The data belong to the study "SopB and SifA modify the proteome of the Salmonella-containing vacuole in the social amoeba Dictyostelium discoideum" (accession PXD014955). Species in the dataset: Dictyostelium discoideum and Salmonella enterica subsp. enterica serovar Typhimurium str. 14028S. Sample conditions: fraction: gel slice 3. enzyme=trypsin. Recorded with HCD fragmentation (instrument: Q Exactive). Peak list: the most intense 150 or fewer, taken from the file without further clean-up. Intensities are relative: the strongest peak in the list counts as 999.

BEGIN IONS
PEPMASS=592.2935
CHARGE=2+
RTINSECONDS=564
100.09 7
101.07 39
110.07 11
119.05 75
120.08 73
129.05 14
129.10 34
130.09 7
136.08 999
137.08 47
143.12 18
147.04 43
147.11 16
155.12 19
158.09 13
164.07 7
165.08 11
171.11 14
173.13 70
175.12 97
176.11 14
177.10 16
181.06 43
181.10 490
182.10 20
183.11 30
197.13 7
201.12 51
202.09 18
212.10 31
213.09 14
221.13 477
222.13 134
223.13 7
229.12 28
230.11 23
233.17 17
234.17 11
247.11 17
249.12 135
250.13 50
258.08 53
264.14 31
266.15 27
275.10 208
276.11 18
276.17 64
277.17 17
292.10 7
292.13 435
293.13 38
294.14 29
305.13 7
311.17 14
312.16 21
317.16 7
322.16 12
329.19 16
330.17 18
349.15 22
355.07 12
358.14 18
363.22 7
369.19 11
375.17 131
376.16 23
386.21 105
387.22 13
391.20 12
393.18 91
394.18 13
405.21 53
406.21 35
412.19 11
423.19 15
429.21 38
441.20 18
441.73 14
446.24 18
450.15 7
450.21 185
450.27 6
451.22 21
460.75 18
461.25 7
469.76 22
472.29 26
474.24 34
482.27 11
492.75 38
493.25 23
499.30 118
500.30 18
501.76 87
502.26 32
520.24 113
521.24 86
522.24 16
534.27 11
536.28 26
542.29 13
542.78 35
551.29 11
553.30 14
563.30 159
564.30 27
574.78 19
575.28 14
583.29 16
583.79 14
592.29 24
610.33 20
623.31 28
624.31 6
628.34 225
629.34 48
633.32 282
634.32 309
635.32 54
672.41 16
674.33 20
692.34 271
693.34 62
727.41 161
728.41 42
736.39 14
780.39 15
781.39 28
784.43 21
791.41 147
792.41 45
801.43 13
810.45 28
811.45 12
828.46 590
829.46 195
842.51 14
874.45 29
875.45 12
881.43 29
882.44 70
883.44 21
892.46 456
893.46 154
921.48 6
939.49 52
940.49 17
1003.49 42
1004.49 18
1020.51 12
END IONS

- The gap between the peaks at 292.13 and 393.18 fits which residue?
  The gap amounts to 101.05; the matching residue is threonine (T) at residue mass 101.05.

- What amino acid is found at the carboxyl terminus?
  R = arginine.

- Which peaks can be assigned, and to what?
  175.12 -> y1; 322.16 -> y2; 450.21 -> y4; 563.30 -> y5; 692.34 -> y6; 892.46 -> y8; 1020.51 -> y9; 292.13 -> b2; 393.18 -> b3; 158.09 -> y1-NH3; 305.13 -> y2-NH3; 329.19 -> y3-CH4SO; 386.21 -> y4-CH4SO; 499.30 -> y5-CH4SO; 628.34 -> y6-CH4SO; 674.33 -> y6-H2O; 727.41 -> y7-CH4SO; 828.46 -> y8-CH4SO; 874.45 -> y8-H2O; 1003.49 -> y9-NH3; 501.76 -> y9-H2O^2+; 275.10 -> b2-NH3; 375.17 -> b3-H2O; 474.24 -> b4-H2O; 264.14 -> a2; 583.29 -> precursor-H2O^2+; 592.29 -> precursor^2+; 143.12 -> internal LG-CO; 171.11 -> internal LG; 173.13 -> internal TV-CO; 183.11 -> internal TV-H2O; 201.12 -> internal TV; 212.10 -> internal QT-H2O; 229.12 -> internal VE; 230.11 -> internal QT; 312.16 -> internal TVE-H2O; 330.17 -> internal TVE; 101.07 -> immonium Q; 136.08 -> immonium Y; 137.08 -> immonium Y isotope; 276.11 -> b2-NH3 isotope; 293.13 -> b2 isotope; 387.22 -> y4-CH4SO isotope; 394.18 -> b3 isotope; 451.22 -> y4 isotope; 500.30 -> y5-CH4SO isotope; 502.26 -> y9-H2O^2+ isotope; 564.30 -> y5 isotope; 583.79 -> precursor-H2O^2+ isotope; 629.34 -> y6-CH4SO isotope; 693.34 -> y6 isotope; 728.41 -> y7-CH4SO isotope; 829.46 -> y8-CH4SO isotope; 893.46 -> y8 isotope; 1004.49 -> y9-NH3 isotope

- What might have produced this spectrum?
  YQTVELGAM[Oxidation]R [0.99]

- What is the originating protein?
  Putative bifunctional amine oxidase DDB_G0291301 (DDB_G0291301, Q54EW2, Dictyostelium discoideum), residues 557 to 566.